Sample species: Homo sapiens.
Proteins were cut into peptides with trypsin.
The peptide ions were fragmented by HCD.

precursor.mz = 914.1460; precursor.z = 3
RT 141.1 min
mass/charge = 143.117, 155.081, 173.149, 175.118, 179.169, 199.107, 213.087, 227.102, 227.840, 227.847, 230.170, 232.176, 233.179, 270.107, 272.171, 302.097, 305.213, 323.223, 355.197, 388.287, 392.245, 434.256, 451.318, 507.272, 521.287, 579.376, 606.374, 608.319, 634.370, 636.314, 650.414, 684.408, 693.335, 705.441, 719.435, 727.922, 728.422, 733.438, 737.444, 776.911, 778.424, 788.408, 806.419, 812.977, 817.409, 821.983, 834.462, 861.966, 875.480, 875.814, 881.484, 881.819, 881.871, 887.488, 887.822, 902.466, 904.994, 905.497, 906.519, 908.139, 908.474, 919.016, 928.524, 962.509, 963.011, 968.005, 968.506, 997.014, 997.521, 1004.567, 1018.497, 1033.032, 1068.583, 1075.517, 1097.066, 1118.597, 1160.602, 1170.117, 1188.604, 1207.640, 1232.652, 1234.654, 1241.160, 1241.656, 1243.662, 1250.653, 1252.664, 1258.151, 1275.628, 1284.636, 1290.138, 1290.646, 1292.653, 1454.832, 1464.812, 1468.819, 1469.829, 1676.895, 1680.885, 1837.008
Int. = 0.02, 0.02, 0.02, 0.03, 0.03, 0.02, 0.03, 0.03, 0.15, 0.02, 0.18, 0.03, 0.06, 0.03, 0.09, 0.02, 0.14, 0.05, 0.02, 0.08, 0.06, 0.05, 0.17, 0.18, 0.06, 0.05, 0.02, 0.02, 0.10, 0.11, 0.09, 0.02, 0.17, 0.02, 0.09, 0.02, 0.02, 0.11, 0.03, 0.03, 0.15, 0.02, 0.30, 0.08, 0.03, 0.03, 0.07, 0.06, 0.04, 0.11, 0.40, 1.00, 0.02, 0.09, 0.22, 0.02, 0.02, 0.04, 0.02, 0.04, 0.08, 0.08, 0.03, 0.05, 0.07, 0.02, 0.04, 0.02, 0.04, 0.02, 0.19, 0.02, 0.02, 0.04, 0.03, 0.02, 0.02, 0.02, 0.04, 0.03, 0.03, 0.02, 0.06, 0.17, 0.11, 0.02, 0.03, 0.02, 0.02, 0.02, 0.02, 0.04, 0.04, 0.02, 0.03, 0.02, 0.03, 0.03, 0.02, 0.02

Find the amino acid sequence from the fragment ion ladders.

The precursor at m/z 914.1460, charge 3+, has a neutral mass of 2739.416 Da.

Beginning at water plus a proton (19.018), read the y ions from the C-terminus:
y1 451.318: +432.300 = K(+304.21)
y2 579.376: +128.058 = Q
y3 650.414: +71.038 = A
y4 817.409: +166.995 = S(+79.97)
Gap between the last y ion and the whole peptide (MH+): 1923.01 = residues left unassigned

b ladder as read from the N-terminus, with a proton (1.007) as the base:
b1 392.245: +391.238 = S with the terminal +304.21
b2 507.272: +115.027 = D
b3 636.314: +129.042 = E
b4 693.335: +57.021 = G
b5 806.419: +113.084 = L/I
b7 1018.497: +212.078 = a gap (could be D + P, in either order)
b8 1075.517: +57.020 = G
b9 1188.604: +113.087 = L/I
b10 1275.628: +87.024 = S

Across the two ladders, b 1275.628 to the complement of y 817.409: 648.39 = residues left unassigned

Together the steps give (tmtpro)-SDEGL<gap 212.078>GLS<gap 648.39>S(ph)AQK(tmtpro), with each open stretch written as its mass. L = Leu or Ile.

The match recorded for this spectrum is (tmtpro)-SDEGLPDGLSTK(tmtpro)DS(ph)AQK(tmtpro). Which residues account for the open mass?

- PD: calculated 212.080, observed 212.078
- TK(tmtpro)D: calculated 648.377, observed 648.39
Whole peptide: calculated 2739.415 Da, measured 2739.416.

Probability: 0.99
Matched peaks: 881.819 (parent-H3PO4³⁺ isotope) | 881.484 (parent-H3PO4³⁺) | 806.419 (b5) | 1018.497 (b7) | 507.272 (b2) | 451.318 (y1) | 693.335 (b4) | 778.424 (a5) | 305.213 (cleaved tag) | 636.314 (b3) | 719.435 (y4-H3PO4) | 650.414 (y3) | 908.474 (parent-NH3³⁺) | 812.977 (y10-H3PO4²⁺) | 919.016 (y12-H3PO4²⁺) | 963.011 (b13²⁺ isotope) | 834.462 (y5-H3PO4) | 392.245 (b1) | 861.966 (y10²⁺) | 962.509 (b13²⁺) | 579.376 (y2) | 968.506 (y12²⁺ isotope) | 905.497 (b12²⁺ isotope) | 908.139 (parent-H2O³⁺) | 1188.604 (b9) | 1075.517 (b8) | 817.409 (y4) | 270.107 (internal-PDG) | 776.911 (y8²⁺) | 608.319 (a3) | 904.994 (b12²⁺) | 1160.602 (a9) | 684.408 (y7-H3PO4²⁺) | 968.005 (y12²⁺) | 728.422 (y8-H3PO4²⁺ isotope) | 302.097 (internal-DEG) | 1454.832 (y8-H3PO4) | 727.922 (y8-H3PO4²⁺) | 1275.628 (b10) | 1068.583 (y15-H3PO4²⁺) | 997.014 (b14-H3PO4²⁺) | 788.408 (b5-H2O)